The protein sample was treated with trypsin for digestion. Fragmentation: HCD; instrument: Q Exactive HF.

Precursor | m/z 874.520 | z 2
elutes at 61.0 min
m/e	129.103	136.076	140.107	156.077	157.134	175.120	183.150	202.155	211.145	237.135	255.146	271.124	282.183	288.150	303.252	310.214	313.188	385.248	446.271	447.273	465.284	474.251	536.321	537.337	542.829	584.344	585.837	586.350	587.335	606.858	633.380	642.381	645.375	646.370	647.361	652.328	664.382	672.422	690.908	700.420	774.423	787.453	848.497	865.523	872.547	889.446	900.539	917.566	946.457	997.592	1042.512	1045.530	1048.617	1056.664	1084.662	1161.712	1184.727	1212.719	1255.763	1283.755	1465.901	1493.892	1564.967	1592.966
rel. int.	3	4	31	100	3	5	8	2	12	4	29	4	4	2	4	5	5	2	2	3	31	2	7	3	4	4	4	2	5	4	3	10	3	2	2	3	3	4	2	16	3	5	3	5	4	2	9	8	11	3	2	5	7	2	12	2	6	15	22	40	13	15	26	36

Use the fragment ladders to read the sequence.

The uncharged mass of the precursor at m/z 874.520 (2+) is 1747.025 Da.

y fragments, read from the C-terminus, starting with one water and one proton (19.018):
y1 156.077: +137.059 = H
y2 255.146: +99.069 = V
y4 465.284: +210.138 = possibly L/I + P (order not shown)
y5 536.321: +71.037 = A
y6 664.382: +128.061 = Q
y? 848.497: +184.115 = possibly A + L/I (order not shown)
y? 1048.617: +200.120 = possibly L/I + S, or T + V (order not shown)
y? 1161.712: +113.095 = L/I
From the last y ion to the intact peptide (MH+): 586.32 = a stretch of undetermined residues

b series, read from the N-terminus, starting from a proton (1.007):
b2 288.150: +287.143 = possibly M + R, or T + W (order not shown)
b4 474.251: +186.101 = possibly S + V (order not shown)
b5 587.335: +113.084 = L/I
b6 700.420: +113.085 = L/I
b7 787.453: +87.033 = S
b8 900.539: +113.086 = L/I
b? 1084.662: +184.123 = possibly A + L/I (order not shown)
b? 1212.719: +128.057 = Q
b? 1283.755: +71.036 = A
b? 1493.892: +210.137 = possibly L/I + P (order not shown)
b? 1592.966: +99.074 = V
Delta mass, final b ion to full peptide (MH+ minus water): 137.06 = H

Reading, N- to C-terminus: <gap 287.143><gap 186.101>LLSL<gap 184.123>QA<gap 210.137>VH (unresolved stretches are given as masses). L stands for leucine or isoleucine, which have the same mass.

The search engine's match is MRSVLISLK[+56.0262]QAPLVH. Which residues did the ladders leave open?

Gap 287.143 -> MR (287.142)
Gap 186.101 -> SV (186.100)
Gap 184.123 -> K[+56.0262] (184.121)
Gap 210.137 -> PL (210.137)
Total: 1747.018 Da calculated, 1747.025 Da from the precursor.

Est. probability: 0.90
Peak labels:
m/z 156.08: y1
m/z 183.15: int PL-CO
m/z 211.15: int PL
m/z 237.14: y2-H2O
m/z 255.15: y2
m/z 271.12: b2-NH3
m/z 282.18: int APL
m/z 288.15: b2
m/z 310.21: int PLV
m/z 313.19: int K[+56.0262]Q
m/z 385.25: int SLK[+56.0262]
m/z 447.27: y4-H2O
m/z 465.28: y4
m/z 474.25: b4
m/z 536.32: y5
m/z 542.83: b9²⁺
m/z 587.34: b5
m/z 606.86: b10²⁺
m/z 633.38: b11-H2O²⁺
m/z 642.38: b11²⁺
m/z 664.38: y6
m/z 672.42: a6
m/z 690.91: b12²⁺
m/z 700.42: b6
m/z 787.45: b7
m/z 848.50: y7
m/z 872.55: a8
m/z 900.54: b8
m/z 1048.62: y9
m/z 1056.66: a9
m/z 1084.66: b9
m/z 1161.71: y10
m/z 1184.73: a10
m/z 1212.72: b10
m/z 1255.76: a11
m/z 1283.76: b11
m/z 1465.90: a13
m/z 1493.89: b13
m/z 1564.97: a14
m/z 1592.97: b14